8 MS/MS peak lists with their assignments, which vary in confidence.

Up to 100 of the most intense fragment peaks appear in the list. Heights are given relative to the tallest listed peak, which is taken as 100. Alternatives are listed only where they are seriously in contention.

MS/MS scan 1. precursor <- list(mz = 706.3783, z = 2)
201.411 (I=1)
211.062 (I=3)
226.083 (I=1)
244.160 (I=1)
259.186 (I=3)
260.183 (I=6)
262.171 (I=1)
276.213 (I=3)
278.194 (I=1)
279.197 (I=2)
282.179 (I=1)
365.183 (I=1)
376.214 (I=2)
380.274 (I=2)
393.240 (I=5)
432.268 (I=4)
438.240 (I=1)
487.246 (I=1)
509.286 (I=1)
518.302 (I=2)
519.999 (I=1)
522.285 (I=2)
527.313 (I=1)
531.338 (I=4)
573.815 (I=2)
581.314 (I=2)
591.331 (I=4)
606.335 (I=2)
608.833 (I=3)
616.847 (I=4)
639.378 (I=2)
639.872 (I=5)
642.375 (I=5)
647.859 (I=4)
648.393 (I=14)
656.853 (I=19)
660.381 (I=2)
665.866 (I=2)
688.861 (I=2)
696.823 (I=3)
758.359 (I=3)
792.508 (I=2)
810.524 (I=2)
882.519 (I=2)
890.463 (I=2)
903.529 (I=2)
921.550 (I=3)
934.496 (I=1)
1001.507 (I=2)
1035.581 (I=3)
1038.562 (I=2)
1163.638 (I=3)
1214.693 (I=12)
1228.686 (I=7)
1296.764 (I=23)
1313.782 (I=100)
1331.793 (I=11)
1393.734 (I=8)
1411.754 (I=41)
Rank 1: IR[Label:13C(6)]SS[Phospho]VEK[Label:2H(4)]ENQK[Label:2H(4)] (confidence 55%); IR[Label:13C(6)]S[Phospho]SVEK[Label:2H(4)]ENQK[Label:2H(4)] (confidence 35%)
Same sequence; the site is what is uncertain.
Protein: Peptidyl-prolyl cis-trans isomerase G (PPIG, Q13427)
Taxon: Homo sapiens
Precursor neutral mass: 1410.742 Da
Annotated peaks, assuming the first: 279.197 = y2 | 393.240 = y3 | 522.285 = y4 | 882.519 = y7 | 276.213 = b2 | 758.359 = b6 | 890.463 = b7 | 262.171 = y2-NH3 | 376.214 = y3-NH3 | 1038.562 = y9-H3PO4 | 259.186 = b2-NH3 | 432.268 = b4-H3PO4 | 531.338 = b5-H3PO4 | 660.381 = b6-H3PO4 | 792.508 = b7-H3PO4 | 921.550 = b8-H3PO4 | 1001.507 = b8-H2O | 1035.581 = b9-H3PO4 | 518.302 = b9-H3PO4^2 | 1163.638 = b10-H3PO4 | 1411.754 = p

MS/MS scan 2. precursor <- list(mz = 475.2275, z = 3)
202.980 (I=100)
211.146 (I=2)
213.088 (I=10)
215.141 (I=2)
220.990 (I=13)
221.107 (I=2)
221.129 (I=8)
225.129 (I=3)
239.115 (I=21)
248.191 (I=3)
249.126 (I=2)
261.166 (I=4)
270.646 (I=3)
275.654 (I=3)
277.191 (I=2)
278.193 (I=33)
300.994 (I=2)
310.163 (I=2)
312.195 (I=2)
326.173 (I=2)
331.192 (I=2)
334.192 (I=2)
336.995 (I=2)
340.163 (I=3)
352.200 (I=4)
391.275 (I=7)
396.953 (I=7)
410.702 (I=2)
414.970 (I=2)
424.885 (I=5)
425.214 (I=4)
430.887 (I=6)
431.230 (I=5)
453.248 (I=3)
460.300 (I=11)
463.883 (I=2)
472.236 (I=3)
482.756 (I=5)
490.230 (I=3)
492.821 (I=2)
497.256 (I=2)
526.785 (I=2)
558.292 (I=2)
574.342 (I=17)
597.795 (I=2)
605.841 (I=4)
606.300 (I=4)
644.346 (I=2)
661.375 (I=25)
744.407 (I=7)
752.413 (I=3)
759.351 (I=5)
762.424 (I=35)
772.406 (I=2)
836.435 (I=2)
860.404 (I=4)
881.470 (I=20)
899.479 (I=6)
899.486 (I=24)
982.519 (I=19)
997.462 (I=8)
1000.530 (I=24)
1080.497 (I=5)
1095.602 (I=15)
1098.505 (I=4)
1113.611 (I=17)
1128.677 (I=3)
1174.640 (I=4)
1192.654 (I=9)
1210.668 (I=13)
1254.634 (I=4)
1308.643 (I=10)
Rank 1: DPLTHTSNS[Phospho]LPR[Label:13C(6)] (confidence 98%)
PTMs: phosphorylation on S9 and a heavy SILAC label on R12
Intensity explained: 49%
Bond coverage: 8 of 11
Protein: Spastin (SPAST, Q9UBP0)
Taxon: Homo sapiens
Precursor neutral mass: 1422.661 Da
Annotated peaks: 278.193 = y2 | 391.275 = y3 | 759.351 = y6 | 860.404 = y7 | 997.462 = y8 | 1098.505 = y9 | 606.300 = y10^2 | 1308.643 = y11 | 213.088 = b2 | 326.173 = b3 | 261.166 = y2-NH3 | 460.300 = y4-H3PO4 | 574.342 = y5-H3PO4 | 661.375 = y6-H3PO4 | 331.192 = y6-H3PO4^2 | 762.424 = y7-H3PO4 | 899.479 = y8-H3PO4 | 490.230 = y8-H2O^2 | 1000.530 = y9-H3PO4 | 1080.497 = y9-H2O | 1113.611 = y10-H3PO4 | 597.795 = y10-NH3^2 | 1210.668 = y11-H3PO4 | 605.841 = y11-H3PO4^2 | 211.146 = internal-PL | 215.141 = internal-LT | 221.107 = internal-TH-H2O | 239.115 = internal-TH | 312.195 = internal-PLT | 334.192 = internal-LTH-H2O | 340.163 = internal-THT | 352.200 = internal-LTH | 453.248 = internal-LTHT

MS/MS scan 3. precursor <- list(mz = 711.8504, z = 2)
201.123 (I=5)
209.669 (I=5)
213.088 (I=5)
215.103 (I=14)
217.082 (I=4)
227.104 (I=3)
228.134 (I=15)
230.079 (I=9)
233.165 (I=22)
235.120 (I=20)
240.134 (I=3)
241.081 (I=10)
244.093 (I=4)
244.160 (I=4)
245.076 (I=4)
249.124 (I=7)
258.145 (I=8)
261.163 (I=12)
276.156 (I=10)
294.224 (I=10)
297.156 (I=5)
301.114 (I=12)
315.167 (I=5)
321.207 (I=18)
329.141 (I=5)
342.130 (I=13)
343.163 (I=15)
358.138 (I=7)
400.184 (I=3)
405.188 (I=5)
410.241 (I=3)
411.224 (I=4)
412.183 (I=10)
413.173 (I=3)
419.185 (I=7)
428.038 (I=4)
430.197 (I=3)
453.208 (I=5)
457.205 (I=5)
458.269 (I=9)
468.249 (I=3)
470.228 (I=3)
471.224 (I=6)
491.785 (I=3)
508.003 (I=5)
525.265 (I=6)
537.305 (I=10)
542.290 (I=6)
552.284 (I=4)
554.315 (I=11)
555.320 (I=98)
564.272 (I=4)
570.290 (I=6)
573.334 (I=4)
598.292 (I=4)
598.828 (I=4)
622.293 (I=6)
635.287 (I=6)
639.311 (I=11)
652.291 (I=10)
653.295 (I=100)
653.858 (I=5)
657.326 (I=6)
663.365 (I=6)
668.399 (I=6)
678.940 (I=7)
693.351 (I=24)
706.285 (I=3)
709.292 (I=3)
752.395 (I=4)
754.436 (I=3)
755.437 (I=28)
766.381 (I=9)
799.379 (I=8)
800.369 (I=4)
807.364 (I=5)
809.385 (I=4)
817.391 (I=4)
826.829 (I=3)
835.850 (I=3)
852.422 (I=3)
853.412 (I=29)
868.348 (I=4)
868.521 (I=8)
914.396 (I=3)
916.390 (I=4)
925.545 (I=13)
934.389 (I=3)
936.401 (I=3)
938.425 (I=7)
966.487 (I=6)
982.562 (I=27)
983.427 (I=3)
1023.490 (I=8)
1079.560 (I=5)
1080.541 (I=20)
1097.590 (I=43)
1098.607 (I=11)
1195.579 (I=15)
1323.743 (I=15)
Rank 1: GAVDGGLSIPHS[Phospho]TK[Label:2H(4)] (confidence 50%); GAVDGGLSIPHST[Phospho]K[Label:2H(4)] (confidence 50%)
Same sequence; the site is what is uncertain.
Protein: Large ribosomal subunit protein uL18 (RPL5, P46777)
Taxon: Homo sapiens
Precursor neutral mass: 1421.686 Da
Annotated peaks, assuming the first: 419.185 = y3 | 653.295 = y5 | 766.381 = y6 | 853.412 = y7 | 966.487 = y8 | 1080.541 = y10 | 1195.579 = y11 | 598.292 = y11^2 | 228.134 = b3 | 343.163 = b4 | 400.184 = b5 | 457.205 = b6 | 570.290 = b7 | 657.326 = b8 | 321.207 = y3-H3PO4 | 458.269 = y4-H3PO4 | 555.320 = y5-H3PO4 | 635.287 = y5-H2O | 668.399 = y6-H3PO4 | 755.437 = y7-H3PO4 | 868.521 = y8-H3PO4 | 925.545 = y9-H3PO4 | 982.562 = y10-H3PO4 | 491.785 = y10-H3PO4^2 | 1097.590 = y11-H3PO4 | 598.828 = y12-H3PO4^2 | 552.284 = b7-H2O | 639.311 = b8-H2O | 752.395 = b9-H2O | 315.167 = a4 | 542.290 = a7 | 201.123 = internal-LS | 215.103 = internal-VD | 230.079 = internal-DGG | 235.120 = internal-PH | 240.134 = internal-GLS-H2O | 258.145 = internal-GLS | 329.141 = internal-VDGG | 1098.607 = y11-H3PO4 M+1

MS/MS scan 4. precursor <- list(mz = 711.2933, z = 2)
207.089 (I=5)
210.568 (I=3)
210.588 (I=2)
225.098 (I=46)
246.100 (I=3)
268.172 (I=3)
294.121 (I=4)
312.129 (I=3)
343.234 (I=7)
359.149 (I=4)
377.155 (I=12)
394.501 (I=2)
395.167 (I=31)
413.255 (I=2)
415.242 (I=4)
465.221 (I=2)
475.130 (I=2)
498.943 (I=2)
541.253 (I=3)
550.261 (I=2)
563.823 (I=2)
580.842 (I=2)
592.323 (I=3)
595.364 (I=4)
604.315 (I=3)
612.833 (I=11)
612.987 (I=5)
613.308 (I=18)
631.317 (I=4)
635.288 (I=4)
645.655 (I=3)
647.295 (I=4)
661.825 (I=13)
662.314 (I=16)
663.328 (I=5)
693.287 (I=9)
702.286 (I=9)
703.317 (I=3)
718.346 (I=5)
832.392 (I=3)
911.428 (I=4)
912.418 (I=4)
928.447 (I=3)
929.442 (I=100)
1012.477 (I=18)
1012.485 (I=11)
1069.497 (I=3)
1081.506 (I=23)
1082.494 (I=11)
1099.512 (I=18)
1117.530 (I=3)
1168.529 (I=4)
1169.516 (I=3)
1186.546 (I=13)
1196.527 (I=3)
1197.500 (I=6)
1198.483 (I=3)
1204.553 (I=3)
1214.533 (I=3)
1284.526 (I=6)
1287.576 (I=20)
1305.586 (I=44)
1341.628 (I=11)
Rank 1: HSST[Phospho]PNSSEFSR[Label:13C(6)] (confidence 98%)
PTMs: phosphorylation on T4 and a heavy SILAC label on R12
Intensity explained: 57%
Bond coverage: 9 of 11
Protein: Protein SREK1IP1 (SREK1IP1, Q8N9Q2)
Taxon: Homo sapiens
Precursor neutral mass: 1420.572 Da
Annotated peaks: 268.172 = y2 | 415.242 = y3 | 631.317 = y5 | 718.346 = y6 | 832.392 = y7 | 929.442 = y8 | 465.221 = y8^2 | 1197.500 = y10 | 1284.526 = y11 | 225.098 = b2 | 312.129 = b3 | 613.308 = y5-H2O | 911.428 = y8-H2O | 912.418 = y8-NH3 | 1012.477 = y9-H3PO4 | 1099.512 = y10-H3PO4 | 550.261 = y10-H3PO4^2 | 1186.546 = y11-H3PO4 | 207.089 = b2-H2O | 294.121 = b3-H2O | 395.167 = b4-H3PO4 | 475.130 = b4-H2O | 693.287 = b7-H3PO4 | 662.314 = p-H3PO4^2 | 702.286 = p-H2O^2

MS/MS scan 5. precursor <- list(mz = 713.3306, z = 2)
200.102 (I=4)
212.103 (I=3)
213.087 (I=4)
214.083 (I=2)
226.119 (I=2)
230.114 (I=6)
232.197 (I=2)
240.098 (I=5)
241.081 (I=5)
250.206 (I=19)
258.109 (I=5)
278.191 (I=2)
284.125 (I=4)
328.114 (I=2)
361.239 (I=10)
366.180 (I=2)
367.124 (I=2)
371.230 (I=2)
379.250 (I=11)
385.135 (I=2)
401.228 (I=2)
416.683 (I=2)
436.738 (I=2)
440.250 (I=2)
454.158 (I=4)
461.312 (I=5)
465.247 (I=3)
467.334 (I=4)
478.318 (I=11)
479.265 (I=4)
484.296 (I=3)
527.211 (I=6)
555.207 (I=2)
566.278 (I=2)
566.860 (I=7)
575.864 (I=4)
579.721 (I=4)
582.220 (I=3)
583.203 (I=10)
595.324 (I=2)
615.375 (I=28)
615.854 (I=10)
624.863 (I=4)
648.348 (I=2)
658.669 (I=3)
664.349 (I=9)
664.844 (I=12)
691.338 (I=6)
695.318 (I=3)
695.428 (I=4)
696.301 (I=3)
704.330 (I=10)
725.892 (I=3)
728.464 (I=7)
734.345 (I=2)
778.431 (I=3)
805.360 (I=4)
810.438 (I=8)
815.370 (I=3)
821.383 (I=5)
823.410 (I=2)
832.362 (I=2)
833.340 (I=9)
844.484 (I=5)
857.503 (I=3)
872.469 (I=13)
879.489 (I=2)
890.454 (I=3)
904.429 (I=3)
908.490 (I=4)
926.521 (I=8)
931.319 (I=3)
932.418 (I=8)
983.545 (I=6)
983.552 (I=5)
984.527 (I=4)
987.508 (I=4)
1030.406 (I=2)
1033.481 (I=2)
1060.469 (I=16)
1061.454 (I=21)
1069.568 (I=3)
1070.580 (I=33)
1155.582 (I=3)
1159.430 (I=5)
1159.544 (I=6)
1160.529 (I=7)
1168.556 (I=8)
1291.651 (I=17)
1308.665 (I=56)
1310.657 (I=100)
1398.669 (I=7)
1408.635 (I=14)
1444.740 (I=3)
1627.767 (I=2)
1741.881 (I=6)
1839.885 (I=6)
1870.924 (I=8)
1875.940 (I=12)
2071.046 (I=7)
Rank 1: QESGS[Phospho]EIHVEVK[Label:2H(4)] (confidence 98%)
PTMs: phosphorylation on S5 and a SILAC label on K12
Intensity explained: 30%
Bond coverage: 7 of 11
Protein: Proliferation marker protein Ki-67 (MKI67, P46013)
Taxon: Homo sapiens
Precursor neutral mass: 1424.647 Da
Annotated peaks: 250.206 = y2 | 379.250 = y3 | 478.318 = y4 | 615.375 = y5 | 728.464 = y6 | 857.503 = y7 | 1168.556 = y10 | 258.109 = b2 | 232.197 = y2-H2O | 361.239 = y3-H2O | 926.521 = y8-H3PO4 | 983.545 = y9-H3PO4 | 1070.580 = y10-H3PO4 | 240.098 = b2-H2O | 241.081 = b2-NH3 | 328.114 = b3-NH3 | 385.135 = b4-NH3 | 931.319 = b8-NH3 | 1159.430 = b10-NH3 | 230.114 = a2 | 664.349 = p-H3PO4^2 | 704.330 = p-H2O^2 | 366.180 = internal-HVE | 465.247 = internal-HVEV | 479.265 = internal-EIHV | 664.844 = p-H3PO4^2 M+1

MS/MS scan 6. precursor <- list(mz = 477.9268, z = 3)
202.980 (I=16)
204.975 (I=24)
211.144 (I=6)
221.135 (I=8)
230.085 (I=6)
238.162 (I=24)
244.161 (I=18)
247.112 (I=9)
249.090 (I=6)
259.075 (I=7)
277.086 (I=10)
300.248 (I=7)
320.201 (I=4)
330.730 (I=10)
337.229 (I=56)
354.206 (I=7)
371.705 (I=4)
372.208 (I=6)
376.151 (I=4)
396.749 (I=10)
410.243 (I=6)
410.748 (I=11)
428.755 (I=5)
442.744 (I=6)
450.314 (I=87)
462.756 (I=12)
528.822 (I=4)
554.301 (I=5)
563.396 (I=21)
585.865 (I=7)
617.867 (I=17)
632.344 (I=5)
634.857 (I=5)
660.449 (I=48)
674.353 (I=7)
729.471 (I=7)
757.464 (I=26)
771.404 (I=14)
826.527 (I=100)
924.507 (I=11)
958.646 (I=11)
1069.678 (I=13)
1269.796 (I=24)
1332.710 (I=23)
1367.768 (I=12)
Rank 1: VM[Oxidation]EK[Label:2H(4)]PS[Phospho]PLLVGR[Label:13C(6)] (confidence 99%)
PTMs: oxidation on M2, a SILAC label on K4, phosphorylation on S6 and a heavy SILAC label on R12
Intensity explained: 70%
Bond coverage: 9 of 11
Precursor neutral mass: 1430.759 Da
Annotated peaks: 238.162 = y2 | 337.229 = y3 | 450.314 = y4 | 563.396 = y5 | 660.449 = y6 | 330.730 = y6^2 | 924.507 = y8 | 462.756 = y8^2 | 528.822 = y9^2 | 1332.710 = y11 | 247.112 = b2 | 376.151 = b3 | 221.135 = y2-NH3 | 320.201 = y3-NH3 | 729.471 = y7-H3PO4 | 826.527 = y8-H3PO4 | 958.646 = y9-H3PO4 | 617.867 = y11-H3PO4^2 | 674.353 = b6-H3PO4 | 771.404 = b7-H3PO4 | 442.744 = b8-H3PO4^2 | 211.144 = internal-PL | 249.090 = internal-M[Oxidation]E-CO | 259.075 = internal-M[Oxidation]E-H2O | 277.086 = internal-M[Oxidation]E

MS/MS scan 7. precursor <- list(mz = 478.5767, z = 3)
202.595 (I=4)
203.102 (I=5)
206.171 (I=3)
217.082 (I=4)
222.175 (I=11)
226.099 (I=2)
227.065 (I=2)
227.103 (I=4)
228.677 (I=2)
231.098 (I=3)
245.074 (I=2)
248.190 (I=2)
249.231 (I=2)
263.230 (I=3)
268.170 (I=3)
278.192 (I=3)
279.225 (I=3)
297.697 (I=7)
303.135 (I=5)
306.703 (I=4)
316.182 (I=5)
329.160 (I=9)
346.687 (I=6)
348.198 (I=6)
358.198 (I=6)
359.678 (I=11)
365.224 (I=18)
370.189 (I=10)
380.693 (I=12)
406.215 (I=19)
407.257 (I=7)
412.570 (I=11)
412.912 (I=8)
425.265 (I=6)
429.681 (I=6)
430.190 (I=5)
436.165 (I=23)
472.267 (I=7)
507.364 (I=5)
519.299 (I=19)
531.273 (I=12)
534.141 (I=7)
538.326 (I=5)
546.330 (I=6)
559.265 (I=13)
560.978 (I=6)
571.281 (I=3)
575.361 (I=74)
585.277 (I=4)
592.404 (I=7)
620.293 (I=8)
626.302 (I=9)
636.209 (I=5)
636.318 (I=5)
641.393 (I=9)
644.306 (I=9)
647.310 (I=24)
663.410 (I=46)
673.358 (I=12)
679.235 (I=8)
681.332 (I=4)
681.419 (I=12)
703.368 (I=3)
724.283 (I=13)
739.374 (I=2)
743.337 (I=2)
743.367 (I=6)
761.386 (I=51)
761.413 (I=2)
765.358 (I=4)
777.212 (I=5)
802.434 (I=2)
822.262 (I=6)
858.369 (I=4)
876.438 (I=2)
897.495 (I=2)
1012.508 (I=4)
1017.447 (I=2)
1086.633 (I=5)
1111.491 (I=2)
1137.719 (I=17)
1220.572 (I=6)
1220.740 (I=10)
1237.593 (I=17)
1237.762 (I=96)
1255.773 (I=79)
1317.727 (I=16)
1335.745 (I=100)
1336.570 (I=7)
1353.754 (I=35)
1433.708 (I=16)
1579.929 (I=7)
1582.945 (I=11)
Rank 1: R[Label:13C(6)]SLS[Phospho]R[Label:13C(6)]S[Phospho]PLPSR[Label:13C(6)] (confidence 50%); R[Label:13C(6)]S[Phospho]LSR[Label:13C(6)]S[Phospho]PLPSR[Label:13C(6)] (confidence 50%)
Same sequence; the site is what is uncertain.
Protein: Cyclin-dependent kinase 12 (CDK12, Q9NYV4)
Taxon: Homo sapiens
Precursor neutral mass: 1432.708 Da
Annotated peaks, assuming the first: 268.170 = y2 | 365.224 = y3 | 575.361 = y5 | 636.318 = y10^2 | 346.687 = b5^2 | 430.190 = b6^2 | 348.198 = y3-NH3 | 297.697 = b5-H3PO4^2 | 761.386 = b6-H3PO4 | 1433.708 = p

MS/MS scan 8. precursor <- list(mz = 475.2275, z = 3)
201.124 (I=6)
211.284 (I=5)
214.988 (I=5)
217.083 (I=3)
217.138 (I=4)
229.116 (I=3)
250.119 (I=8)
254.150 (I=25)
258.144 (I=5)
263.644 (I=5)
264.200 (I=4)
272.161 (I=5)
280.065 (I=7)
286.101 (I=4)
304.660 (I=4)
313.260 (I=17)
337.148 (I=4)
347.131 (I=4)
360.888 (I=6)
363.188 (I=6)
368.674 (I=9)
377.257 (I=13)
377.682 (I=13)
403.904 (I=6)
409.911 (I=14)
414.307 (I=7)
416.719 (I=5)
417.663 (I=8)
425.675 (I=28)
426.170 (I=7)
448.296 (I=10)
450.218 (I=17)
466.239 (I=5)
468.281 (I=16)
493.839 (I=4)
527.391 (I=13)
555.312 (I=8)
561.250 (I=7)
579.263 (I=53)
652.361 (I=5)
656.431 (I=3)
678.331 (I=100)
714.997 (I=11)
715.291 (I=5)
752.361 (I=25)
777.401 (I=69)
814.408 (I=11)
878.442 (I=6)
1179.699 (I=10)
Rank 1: SSR[Label:13C(6)]S[Phospho]S[Phospho]PELTR[Label:13C(6)]K[Label:2H(4)] (confidence 25%); S[Phospho]SR[Label:13C(6)]SS[Phospho]PELTR[Label:13C(6)]K[Label:2H(4)] (confidence 25%); SS[Phospho]R[Label:13C(6)]SS[Phospho]PELTR[Label:13C(6)]K[Label:2H(4)] (confidence 20%); S[Phospho]SR[Label:13C(6)]S[Phospho]SPELTR[Label:13C(6)]K[Label:2H(4)] (confidence 10%)
Same sequence; the site is what is uncertain.
Precursor neutral mass: 1422.661 Da
Annotated peaks, assuming the first: 313.260 = y2 | 414.307 = y3 | 527.391 = y4 | 264.200 = y4^2 | 656.431 = y5

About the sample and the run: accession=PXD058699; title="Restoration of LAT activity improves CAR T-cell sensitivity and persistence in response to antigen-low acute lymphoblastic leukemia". The specimen is from Homo sapiens. Digestion was done with trypsin. The measurements were made on Q Exactive HF-X. Fragment m/z values are singly charged equivalents where a charge could be assigned, and as recorded otherwise.